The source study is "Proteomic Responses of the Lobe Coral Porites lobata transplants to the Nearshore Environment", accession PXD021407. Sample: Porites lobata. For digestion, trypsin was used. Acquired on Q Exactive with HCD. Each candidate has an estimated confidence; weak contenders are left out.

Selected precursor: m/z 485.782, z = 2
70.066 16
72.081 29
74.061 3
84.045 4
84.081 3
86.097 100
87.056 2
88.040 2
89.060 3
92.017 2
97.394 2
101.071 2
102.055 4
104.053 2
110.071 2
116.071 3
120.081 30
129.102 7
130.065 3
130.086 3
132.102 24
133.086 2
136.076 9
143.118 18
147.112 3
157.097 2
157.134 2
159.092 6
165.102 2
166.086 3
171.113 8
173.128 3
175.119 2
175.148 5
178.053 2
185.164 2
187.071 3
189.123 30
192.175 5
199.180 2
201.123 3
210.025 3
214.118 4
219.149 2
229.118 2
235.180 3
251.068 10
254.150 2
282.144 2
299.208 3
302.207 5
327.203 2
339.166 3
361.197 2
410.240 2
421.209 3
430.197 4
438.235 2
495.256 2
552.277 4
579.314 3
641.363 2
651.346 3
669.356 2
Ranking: {"EGIGVGGVLGL": "70%", "another sequence or form": "30%"}
Observed mass: 969.549 Da
Marked peaks: y1 = 132.102; y2 = 189.123; y3 = 302.207; b2 = 187.071; b8 = 669.356; y2-H2O = 171.113; b3-H2O = 282.144; b4-H2O = 339.166; b5-H2O = 438.235; b6-H2O = 495.256; b7-H2O = 552.277; b8-H2O = 651.346; a1 = 102.055; a8 = 641.363; GV-CO internal = 129.102; GV internal = 157.097; GVG internal = 214.118; GIGV internal = 327.203; Imm-V = 72.081; Imm-E-H2O = 84.045; Imm-L/I = 86.097